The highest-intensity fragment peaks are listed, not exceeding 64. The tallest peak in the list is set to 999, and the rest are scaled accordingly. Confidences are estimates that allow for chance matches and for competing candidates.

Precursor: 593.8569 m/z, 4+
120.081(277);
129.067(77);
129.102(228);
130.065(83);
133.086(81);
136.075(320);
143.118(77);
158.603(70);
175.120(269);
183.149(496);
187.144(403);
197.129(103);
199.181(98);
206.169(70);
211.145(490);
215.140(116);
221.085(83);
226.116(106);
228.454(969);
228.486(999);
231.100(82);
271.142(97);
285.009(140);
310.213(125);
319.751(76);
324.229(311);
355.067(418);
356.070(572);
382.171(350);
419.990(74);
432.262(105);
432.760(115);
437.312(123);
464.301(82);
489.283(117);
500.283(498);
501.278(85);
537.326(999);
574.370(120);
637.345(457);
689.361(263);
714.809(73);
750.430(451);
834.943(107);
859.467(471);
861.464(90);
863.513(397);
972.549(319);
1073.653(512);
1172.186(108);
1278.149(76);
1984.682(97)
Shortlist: {"KWTTTALGLLTIPIIIHPIDR": "90%"}
Mods: none
Molecular formula: C112H186N28O28
Calculated monoisotopic mass: 2371.3991 Da
Matched intensity: 41%
Cleavages seen: 9 of 20
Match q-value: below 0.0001
Protein: Mitochondrial fission process protein 1 (MTFP1, Q9UDX5)
Protein positions: 123-143
Ion assignments: 537.33 -> y9++; 1073.65 -> y9; 500.28 -> y4; 859.47 -> b8; 637.35 -> y5; 750.43 -> y6; 863.51 -> y7; 972.55 -> b9; 324.23 -> internal IPI; 175.12 -> y1; 689.36 -> b6; 437.31 -> internal IPII; 574.37 -> internal PIIIH; 432.76 -> y7++ iso1; 432.26 -> y7++

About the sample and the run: The sample derives from Homo sapiens. Conditions of this sample: strain: HEK-293T; material: nuclear extract; extract: mNeonGreen-Trap immunoprecipitation. Cleaved with trypsin. Instrument: Orbitrap Exploris 480, HCD.